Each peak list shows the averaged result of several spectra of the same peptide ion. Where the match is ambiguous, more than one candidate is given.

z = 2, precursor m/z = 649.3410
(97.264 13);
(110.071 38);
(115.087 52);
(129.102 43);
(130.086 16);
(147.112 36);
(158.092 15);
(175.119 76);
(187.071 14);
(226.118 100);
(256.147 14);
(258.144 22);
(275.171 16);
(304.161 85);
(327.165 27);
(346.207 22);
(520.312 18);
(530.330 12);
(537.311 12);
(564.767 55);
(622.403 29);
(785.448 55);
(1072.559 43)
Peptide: PQTGEPSAAIAQK (prob. 0.99)
Chemical formula: C55H92N16O20
Theoretical neutral mass: 1296.6674 Da
Share of listed intensity explained: 50%
Backbone bonds with an ion: 7 of 12
From protein: 4-aminobutyrate aminotransferase PuuE (puuE, P50457)
Position in protein: 361-373
Protein's organism: Escherichia coli
Order not shown by the fragments: P1-Q2, G4-E5, P6-A8, A9-I10
Ion assignments:
129.102: y1-H2O
130.086: y1-NH3
147.112: y1
187.071: internal GE
226.118: b2
258.144: y2-NH3
275.171: y2
327.165: b3
346.207: y3
530.330: y5
785.448: y8
1072.559: y11

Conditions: Sampled organism(s): Escherichia coli. Dissociation method: HCD.